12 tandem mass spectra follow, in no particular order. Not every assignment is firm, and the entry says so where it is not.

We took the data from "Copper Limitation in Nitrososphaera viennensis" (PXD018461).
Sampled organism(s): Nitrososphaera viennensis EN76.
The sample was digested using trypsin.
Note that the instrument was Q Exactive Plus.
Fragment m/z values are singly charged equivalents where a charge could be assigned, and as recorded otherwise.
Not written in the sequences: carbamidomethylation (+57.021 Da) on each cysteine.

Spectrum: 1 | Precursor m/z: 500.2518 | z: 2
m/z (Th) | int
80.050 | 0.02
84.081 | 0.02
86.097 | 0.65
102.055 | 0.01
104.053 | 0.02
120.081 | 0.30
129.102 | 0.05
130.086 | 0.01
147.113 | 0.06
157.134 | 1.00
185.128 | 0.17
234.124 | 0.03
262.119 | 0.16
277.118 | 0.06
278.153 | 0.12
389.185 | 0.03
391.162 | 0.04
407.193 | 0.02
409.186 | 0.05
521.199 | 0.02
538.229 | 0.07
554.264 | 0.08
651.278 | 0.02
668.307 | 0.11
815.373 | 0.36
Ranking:
1) AIFNFEMK 99%
Peak labels: 147.11 -> y1 | 278.15 -> y2 | 407.19 -> y3 | 554.26 -> y4 | 668.31 -> y5 | 815.37 -> y6 | 185.13 -> b2 | 129.10 -> y1-H2O | 130.09 -> y1-NH3 | 389.19 -> y3-H2O | 651.28 -> y5-NH3 | 157.13 -> a2 | 234.12 -> int(FN-CO) | 262.12 -> int(FN) | 277.12 -> int(FE) | 391.16 -> int(NFE) | 409.19 -> int(FNF) | 538.23 -> int(FNFE) | 84.08 -> immonium K-NH3 | 86.10 -> immonium L/I | 102.06 -> immonium E | 104.05 -> immonium M | 120.08 -> immonium F

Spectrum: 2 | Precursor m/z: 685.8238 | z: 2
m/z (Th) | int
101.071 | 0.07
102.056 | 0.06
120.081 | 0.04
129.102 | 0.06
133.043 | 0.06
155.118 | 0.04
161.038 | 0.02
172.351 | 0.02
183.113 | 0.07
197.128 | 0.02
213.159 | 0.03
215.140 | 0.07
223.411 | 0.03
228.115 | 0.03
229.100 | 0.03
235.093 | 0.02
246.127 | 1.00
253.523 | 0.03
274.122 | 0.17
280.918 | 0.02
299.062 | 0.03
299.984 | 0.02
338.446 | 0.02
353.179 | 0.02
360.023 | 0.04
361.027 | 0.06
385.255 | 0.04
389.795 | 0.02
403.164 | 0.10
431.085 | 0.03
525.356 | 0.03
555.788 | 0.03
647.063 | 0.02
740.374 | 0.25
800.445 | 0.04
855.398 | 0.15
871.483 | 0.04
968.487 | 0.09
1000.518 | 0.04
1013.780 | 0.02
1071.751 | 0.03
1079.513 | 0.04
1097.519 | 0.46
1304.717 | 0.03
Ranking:
1) CIELDYGMLTR 90%
Peak labels: 740.37 -> y6 | 855.40 -> y7 | 968.49 -> y8 | 1097.52 -> y9 | 274.12 -> b2 | 403.16 -> b3 | 1079.51 -> y9-H2O | 133.04 -> a1 | 246.13 -> a2 | 197.13 -> int(LT-H2O) | 215.14 -> int(LT) | 102.06 -> immonium E

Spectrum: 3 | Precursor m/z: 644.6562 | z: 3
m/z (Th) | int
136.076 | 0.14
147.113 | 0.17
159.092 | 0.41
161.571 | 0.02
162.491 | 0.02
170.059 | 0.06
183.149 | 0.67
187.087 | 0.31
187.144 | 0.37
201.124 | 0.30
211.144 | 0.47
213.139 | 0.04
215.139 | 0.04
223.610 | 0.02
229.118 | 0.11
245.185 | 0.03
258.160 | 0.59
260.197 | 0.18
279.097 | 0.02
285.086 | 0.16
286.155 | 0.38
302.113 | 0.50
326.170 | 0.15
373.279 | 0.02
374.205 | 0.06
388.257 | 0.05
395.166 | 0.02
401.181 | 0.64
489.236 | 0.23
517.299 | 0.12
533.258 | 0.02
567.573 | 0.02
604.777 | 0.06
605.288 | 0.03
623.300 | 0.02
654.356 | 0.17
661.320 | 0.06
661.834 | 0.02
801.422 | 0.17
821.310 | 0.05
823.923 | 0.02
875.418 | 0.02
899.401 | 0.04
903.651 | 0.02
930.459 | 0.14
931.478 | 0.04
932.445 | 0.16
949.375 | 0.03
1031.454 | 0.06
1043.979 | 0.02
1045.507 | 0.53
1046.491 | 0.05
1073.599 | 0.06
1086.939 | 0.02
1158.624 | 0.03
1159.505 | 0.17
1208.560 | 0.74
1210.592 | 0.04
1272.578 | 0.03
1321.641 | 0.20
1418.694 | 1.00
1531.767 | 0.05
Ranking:
1) VWDLPLYDEFHEQIK 99%
Peak labels: 147.11 -> y1 | 260.20 -> y2 | 388.26 -> y3 | 517.30 -> y4 | 654.36 -> y5 | 801.42 -> y6 | 930.46 -> y7 | 1045.51 -> y8 | 1208.56 -> y9 | 604.78 -> y9++ | 1321.64 -> y10 | 661.32 -> y10++ | 1418.69 -> y11 | 1531.77 -> y12 | 286.16 -> b2 | 401.18 -> b3 | 258.16 -> a2 | 183.15 -> int(LP-CO) | 201.12 -> int(DL-CO) | 211.14 -> int(LP) | 229.12 -> int(DL) | 279.10 -> int(YD) | 302.11 -> int(WD) | 326.17 -> int(DLP) | 374.21 -> int(PLY) | 395.17 -> int(HEQ) | 489.24 -> int(PLYD) | 136.08 -> immonium Y | 159.09 -> immonium W

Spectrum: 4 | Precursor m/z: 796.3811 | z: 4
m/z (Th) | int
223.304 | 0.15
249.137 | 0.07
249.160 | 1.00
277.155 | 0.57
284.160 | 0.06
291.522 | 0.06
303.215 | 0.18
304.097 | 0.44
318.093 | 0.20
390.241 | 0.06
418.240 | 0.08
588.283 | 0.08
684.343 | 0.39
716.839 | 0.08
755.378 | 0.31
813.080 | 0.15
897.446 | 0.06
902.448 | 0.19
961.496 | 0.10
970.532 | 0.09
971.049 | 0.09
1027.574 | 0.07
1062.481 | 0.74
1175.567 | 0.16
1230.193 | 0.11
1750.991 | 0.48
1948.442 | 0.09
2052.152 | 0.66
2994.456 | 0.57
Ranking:
1) GMDSDIETGLRLEIYGWALCFAHEDRK 90%
Peak labels: 303.22 -> y2 | 418.24 -> y3 | 684.34 -> y5 | 755.38 -> y6 | 902.45 -> y7 | 1062.48 -> y8 | 1175.57 -> y9 | 716.84 -> y11++ | 2994.46 -> y25 | 304.10 -> b3 | 249.16 -> int(IY-CO) | 277.16 -> int(IY) | 318.09 -> int(DSD)

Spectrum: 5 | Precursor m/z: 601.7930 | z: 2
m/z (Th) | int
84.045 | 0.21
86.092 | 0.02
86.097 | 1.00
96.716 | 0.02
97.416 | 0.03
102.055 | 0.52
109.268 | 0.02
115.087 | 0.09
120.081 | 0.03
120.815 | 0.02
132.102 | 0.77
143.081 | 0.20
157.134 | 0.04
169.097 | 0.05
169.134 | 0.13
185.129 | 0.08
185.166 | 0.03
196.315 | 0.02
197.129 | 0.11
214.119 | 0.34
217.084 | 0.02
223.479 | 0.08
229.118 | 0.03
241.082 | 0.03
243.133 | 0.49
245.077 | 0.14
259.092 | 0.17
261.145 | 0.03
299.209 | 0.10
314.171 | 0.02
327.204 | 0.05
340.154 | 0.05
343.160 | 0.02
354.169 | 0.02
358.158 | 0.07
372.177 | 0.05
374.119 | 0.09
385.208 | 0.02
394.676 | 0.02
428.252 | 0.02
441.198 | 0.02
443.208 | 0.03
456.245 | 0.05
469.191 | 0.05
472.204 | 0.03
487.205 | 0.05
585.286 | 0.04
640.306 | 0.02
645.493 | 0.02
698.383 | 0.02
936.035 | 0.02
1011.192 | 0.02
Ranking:
1) AAAIEELDEEL 99%
Peak labels: 132.10 -> y1 | 261.15 -> y2 | 143.08 -> b2 | 214.12 -> b3 | 327.20 -> b4 | 456.25 -> b5 | 585.29 -> b6 | 243.13 -> y2-H2O | 372.18 -> y3-H2O | 487.21 -> y4-H2O | 115.09 -> a2 | 299.21 -> a4 | 428.25 -> a5 | 157.13 -> int(AI-CO) | 185.13 -> int(AI) | 229.12 -> int(LD) | 241.08 -> int(EE-H2O) | 245.08 -> int(DE) | 259.09 -> int(EE) | 314.17 -> int(AIE) | 374.12 -> int(DEE) | 385.21 -> int(AAIE) | 84.05 -> immonium E-H2O | 86.10 -> immonium L/I | 102.06 -> immonium E

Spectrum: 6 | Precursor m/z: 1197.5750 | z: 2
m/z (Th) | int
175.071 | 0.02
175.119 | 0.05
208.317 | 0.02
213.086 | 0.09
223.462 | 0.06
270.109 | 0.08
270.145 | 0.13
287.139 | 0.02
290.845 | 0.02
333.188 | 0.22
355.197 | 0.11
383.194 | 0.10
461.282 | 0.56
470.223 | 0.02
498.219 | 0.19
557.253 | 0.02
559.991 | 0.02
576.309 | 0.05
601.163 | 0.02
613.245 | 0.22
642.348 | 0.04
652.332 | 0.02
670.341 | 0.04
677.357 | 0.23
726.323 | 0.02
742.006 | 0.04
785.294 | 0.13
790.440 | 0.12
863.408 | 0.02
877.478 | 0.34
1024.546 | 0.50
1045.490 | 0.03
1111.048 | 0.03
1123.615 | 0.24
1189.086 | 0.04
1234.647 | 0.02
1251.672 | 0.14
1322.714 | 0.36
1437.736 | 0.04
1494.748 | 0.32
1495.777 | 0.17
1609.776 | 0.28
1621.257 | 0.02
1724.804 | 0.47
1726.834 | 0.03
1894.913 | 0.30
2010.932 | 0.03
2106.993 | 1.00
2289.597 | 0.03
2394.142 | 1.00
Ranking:
1) SSLPDGIDDGDAQVFSLTDKGTR 99%
Peak labels: 175.12 -> y1 | 333.19 -> y3 | 461.28 -> y4 | 576.31 -> y5 | 677.36 -> y6 | 790.44 -> y7 | 877.48 -> y8 | 1024.55 -> y9 | 1123.62 -> y10 | 1251.67 -> y11 | 1322.71 -> y12 | 1437.74 -> y13 | 1494.75 -> y14 | 1609.78 -> y15 | 1724.80 -> y16 | 1894.91 -> y18 | 2106.99 -> y20 | 175.07 -> b2 | 557.25 -> b6 | 670.34 -> b7 | 1234.65 -> y11-NH3 | 1045.49 -> y20-NH3++ | 270.15 -> b3-H2O | 652.33 -> b7-H2O | 642.35 -> a7 | 2394.14 -> p | 213.09 -> int(PD) | 270.11 -> int(PDG) | 383.19 -> int(LPDG) | 498.22 -> int(PDGID) | 613.25 -> int(PDGIDD)

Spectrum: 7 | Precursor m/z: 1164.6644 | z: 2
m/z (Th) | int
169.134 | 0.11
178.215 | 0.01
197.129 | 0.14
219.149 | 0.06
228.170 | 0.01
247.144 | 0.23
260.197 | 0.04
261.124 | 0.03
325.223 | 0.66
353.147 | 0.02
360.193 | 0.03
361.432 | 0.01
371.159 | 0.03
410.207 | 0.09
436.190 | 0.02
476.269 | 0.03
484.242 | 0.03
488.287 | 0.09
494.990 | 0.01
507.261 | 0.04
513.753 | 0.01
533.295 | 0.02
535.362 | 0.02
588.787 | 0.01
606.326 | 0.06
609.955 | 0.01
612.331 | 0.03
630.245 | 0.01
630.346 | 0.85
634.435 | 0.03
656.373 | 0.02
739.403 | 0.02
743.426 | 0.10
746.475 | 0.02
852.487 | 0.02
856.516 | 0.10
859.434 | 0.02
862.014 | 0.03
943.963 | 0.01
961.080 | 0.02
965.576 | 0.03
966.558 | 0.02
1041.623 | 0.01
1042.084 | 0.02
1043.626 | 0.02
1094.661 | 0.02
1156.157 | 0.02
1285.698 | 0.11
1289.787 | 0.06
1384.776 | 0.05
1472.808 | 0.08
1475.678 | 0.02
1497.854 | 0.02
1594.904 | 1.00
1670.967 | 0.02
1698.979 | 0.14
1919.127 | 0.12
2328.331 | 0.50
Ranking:
1) VFYPVKPIVGTGVDILPGSELK 99%
Peak labels: 260.20 -> y2 | 476.27 -> y4 | 533.30 -> y5 | 630.35 -> y6 | 743.43 -> y7 | 856.52 -> y8 | 1285.70 -> y13 | 1384.78 -> y14 | 1497.85 -> y15 | 1594.90 -> y16 | 862.01 -> y17++ | 1919.13 -> y19 | 247.14 -> b2 | 410.21 -> b3 | 507.26 -> b4 | 606.33 -> b5 | 1043.63 -> b9 | 1472.81 -> b14 | 1698.98 -> b16 | 612.33 -> y6-H2O | 219.15 -> a2 | 1156.16 -> p-NH3++ | 2328.33 -> p | 169.13 -> int(PV-CO) | 197.13 -> int(PV) | 228.17 -> int(VK) | 261.12 -> int(YP) | 325.22 -> int(PVK) | 360.19 -> int(YPV) | 371.16 -> int(PGSE) | 484.24 -> int(PGSEL) | 488.29 -> int(YPVK) | 535.36 -> int(PVKPI)

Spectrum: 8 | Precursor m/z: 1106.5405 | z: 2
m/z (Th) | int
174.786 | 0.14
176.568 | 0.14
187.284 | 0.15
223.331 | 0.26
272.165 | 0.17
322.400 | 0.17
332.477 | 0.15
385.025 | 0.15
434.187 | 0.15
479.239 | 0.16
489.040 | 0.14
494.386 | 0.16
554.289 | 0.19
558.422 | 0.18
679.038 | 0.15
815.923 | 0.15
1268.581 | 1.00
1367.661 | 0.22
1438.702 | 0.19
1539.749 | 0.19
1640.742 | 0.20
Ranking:
1) SGVNTLTTAVGEETGTNTGKM(+15.99)K 60%
Peak labels: 1268.58 -> y12 | 1367.66 -> y13 | 1438.70 -> y14 | 1539.75 -> y15 | 554.29 -> b6-H2O

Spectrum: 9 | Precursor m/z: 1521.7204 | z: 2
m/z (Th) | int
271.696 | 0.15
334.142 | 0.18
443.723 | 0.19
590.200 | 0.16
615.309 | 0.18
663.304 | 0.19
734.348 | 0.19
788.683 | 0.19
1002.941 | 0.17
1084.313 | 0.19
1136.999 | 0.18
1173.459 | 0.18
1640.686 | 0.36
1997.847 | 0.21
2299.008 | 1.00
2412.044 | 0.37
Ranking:
1) ALNSFVIGMLEQVYGEGSFEHAGGIECK 60%
Peak labels: 663.30 -> y6 | 734.35 -> y7 | 1640.69 -> y15 | 615.31 -> b6-NH3

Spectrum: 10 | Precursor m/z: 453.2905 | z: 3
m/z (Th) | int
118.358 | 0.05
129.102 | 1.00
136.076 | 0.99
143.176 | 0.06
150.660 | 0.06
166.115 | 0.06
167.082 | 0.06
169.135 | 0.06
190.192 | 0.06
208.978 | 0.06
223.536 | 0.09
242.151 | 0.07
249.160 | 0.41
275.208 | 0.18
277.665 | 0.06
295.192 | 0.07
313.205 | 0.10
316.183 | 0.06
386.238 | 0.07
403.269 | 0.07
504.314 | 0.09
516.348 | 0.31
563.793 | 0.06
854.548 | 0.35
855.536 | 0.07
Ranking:
1) YLKVPGAILQKK 90%
Peak labels: 275.21 -> y2 | 403.27 -> y3 | 516.35 -> y4 | 854.55 -> y8 | 504.31 -> b4 | 129.10 -> y1-H2O | 386.24 -> y3-NH3 | 249.16 -> a2 | 242.15 -> int(LQ) | 136.08 -> immonium Y

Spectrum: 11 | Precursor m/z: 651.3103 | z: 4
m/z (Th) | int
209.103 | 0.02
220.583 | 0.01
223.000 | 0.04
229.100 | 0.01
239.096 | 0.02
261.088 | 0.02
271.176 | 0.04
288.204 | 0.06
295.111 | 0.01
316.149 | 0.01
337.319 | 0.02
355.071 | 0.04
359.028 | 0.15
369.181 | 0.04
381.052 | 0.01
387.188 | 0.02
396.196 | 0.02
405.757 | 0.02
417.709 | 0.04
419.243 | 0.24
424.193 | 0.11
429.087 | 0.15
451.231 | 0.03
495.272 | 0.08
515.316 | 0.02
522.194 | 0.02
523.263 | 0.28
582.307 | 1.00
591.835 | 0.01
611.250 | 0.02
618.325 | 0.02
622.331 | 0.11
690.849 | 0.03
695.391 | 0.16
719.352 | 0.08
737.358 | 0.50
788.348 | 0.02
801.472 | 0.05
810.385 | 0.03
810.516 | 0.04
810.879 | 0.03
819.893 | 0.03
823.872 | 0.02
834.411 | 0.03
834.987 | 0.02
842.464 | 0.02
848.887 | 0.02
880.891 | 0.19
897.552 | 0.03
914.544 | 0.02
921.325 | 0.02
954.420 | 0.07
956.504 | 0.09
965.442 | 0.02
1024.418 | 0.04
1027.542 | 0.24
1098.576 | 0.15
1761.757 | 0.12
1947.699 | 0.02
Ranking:
1) TGQHVVDPMEEGSHAANFLYMLR 99%
Peak labels: 288.20 -> y2 | 419.24 -> y3 | 582.31 -> y4 | 695.39 -> y5 | 842.46 -> y6 | 956.50 -> y7 | 1027.54 -> y8 | 1098.58 -> y9 | 618.33 -> y10++ | 424.19 -> b4 | 523.26 -> b5 | 622.33 -> b6 | 737.36 -> b7 | 369.18 -> b7++ | 834.41 -> b8 | 417.71 -> b8++ | 788.35 -> b15++ | 823.87 -> b16++ | 880.89 -> b17++ | 954.42 -> b18++ | 271.18 -> y2-NH3 | 810.39 -> y14-H2O++ | 810.88 -> y14-NH3++ | 719.35 -> b7-H2O | 396.20 -> a4 | 209.10 -> int(HA) | 229.10 -> int(PM) | 295.11 -> int(YM) | 451.23 -> int(HVVD)

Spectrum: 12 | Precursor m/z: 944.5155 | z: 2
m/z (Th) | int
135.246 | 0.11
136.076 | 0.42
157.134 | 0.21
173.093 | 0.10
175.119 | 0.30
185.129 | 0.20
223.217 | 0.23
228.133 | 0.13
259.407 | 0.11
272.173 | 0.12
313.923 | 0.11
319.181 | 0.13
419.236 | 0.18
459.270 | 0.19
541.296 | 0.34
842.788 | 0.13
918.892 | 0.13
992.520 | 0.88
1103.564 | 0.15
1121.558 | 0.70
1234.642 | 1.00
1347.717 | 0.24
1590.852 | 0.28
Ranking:
1) AILNEILEPYEALFPR 99%
Peak labels: 175.12 -> y1 | 272.17 -> y2 | 419.24 -> y3 | 992.52 -> y8 | 1121.56 -> y9 | 1234.64 -> y10 | 1347.72 -> y11 | 185.13 -> b2 | 541.30 -> b5 | 1103.56 -> y9-H2O | 157.13 -> a2 | 228.13 -> int(LN) | 136.08 -> immonium Y